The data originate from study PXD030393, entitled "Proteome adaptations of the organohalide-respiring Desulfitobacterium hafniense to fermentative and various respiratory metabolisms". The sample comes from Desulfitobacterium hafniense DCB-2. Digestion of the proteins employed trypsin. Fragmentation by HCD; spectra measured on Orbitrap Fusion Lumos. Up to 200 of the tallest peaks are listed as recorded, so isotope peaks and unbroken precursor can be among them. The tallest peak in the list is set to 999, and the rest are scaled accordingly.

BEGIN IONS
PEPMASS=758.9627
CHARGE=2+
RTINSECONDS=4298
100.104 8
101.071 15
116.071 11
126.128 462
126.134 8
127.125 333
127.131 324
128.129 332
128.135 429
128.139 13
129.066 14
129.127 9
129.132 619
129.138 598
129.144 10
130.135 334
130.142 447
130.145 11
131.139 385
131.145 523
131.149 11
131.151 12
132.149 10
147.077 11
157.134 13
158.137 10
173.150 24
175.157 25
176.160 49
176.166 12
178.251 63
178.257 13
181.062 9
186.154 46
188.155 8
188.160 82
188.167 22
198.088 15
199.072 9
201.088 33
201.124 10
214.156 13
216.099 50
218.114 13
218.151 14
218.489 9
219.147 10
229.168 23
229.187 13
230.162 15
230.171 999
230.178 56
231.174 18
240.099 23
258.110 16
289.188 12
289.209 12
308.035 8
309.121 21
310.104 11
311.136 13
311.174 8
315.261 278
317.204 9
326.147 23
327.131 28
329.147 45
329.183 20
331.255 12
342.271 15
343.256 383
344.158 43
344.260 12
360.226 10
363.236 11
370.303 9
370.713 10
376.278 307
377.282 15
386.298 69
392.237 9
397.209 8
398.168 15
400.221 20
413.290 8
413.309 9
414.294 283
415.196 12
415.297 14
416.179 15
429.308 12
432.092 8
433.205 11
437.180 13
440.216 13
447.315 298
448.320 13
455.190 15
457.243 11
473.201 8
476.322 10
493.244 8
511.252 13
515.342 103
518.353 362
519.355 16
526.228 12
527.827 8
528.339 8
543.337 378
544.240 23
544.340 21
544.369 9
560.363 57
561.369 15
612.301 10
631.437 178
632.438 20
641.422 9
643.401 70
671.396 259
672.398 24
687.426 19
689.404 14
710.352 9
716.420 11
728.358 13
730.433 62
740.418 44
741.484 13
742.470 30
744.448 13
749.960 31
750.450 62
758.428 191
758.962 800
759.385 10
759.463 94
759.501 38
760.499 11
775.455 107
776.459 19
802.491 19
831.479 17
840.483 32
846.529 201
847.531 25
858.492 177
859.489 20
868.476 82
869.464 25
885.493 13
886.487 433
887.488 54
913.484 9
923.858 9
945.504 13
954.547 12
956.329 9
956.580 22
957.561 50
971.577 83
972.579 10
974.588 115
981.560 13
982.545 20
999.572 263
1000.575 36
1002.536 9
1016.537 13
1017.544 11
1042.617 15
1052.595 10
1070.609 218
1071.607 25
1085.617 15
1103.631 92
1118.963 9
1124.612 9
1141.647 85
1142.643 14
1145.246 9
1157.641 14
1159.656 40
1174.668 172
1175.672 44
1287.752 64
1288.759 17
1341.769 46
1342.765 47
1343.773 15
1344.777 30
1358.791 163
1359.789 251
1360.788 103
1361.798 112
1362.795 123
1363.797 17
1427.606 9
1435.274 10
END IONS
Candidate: [TMT6plex]-LAEQSQIAAK[TMT6plex]
Est. probability: 0.99
PTMs: a TMT 6/10/11-plex tag on the N-terminus and a TMT 6/10/11-plex tag on K10
Theoretical neutral mass: 1515.9026 Da
Precursor error: +5.4 ppm
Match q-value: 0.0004
Protein match: Methyl-accepting chemotaxis sensory transducer with Cache sensor (Dhaf_0079, B8FY43)
Protein positions: 449-458
Taxon: Desulfitobacterium hafniense
Marked peaks: y1 376.278; y2 447.315; y3 518.353; y4 631.437; y6 846.529; y7 974.588; y8 1103.631; y9 1174.668; b1 343.256; b2 414.294; b3 543.337; b4 671.396; b6 886.487; b7 999.572; b8 1070.609; b9 1141.647; y5-NH3 742.470; y7-H2O 956.580; y7-NH3 957.561; y8-H2O 1085.617; y9-NH3 1157.641; b5-H2O 740.418; b6-H2O 868.476; b6-NH3 869.464; b7-H2O 981.560; b7-NH3 982.545; b8-H2O 1052.595; b9-NH3 1124.612; a1 315.261; a2 386.298; a3 515.342; a4 643.401; a6 858.492; a7 971.577; a8 1042.617; precursor-H2O^2 749.960; precursor-NH3^2 750.450; precursor^2 758.962; QS-H2O internal 198.088; AE internal 201.088; QS internal 216.099; EQ-H2O internal 240.099; EQ internal 258.110; AEQ-H2O internal 311.136; SQI-H2O internal 311.174; QSQ-H2O internal 326.147; AEQ internal 329.147; SQI internal 329.183; QSQ internal 344.158; SQIA internal 400.221; AEQS internal 416.179; QSQI internal 457.243; EQSQ internal 473.201; Q immonium 101.071; intact tag 230.171; reporter 126.128; reporter 126.134; reporter 127.125; reporter 127.131; reporter 128.129; reporter 128.135; reporter 128.139; reporter 129.127; reporter 129.132; reporter 129.138; reporter 129.144; reporter 130.135; reporter 130.142; reporter 130.145; reporter 131.139; reporter 131.145; reporter 131.149; reporter 131.151; reporter M+1 132.149; intact tag M+1 231.174; b1 M+1 344.260; y1 M+1 377.282; b2 M+1 415.297; y2 M+1 448.320; y3 M+1 519.355; b3 M+1 544.340; y4 M+1 632.438; b4 M+1 672.398; precursor^2 M+1 759.463; y6 M+1 847.531; a6 M+1 859.489; b6 M+1 887.488; a7 M+1 972.579; b7 M+1 1000.575; b8 M+1 1071.607; b9 M+1 1142.643; y9 M+1 1175.672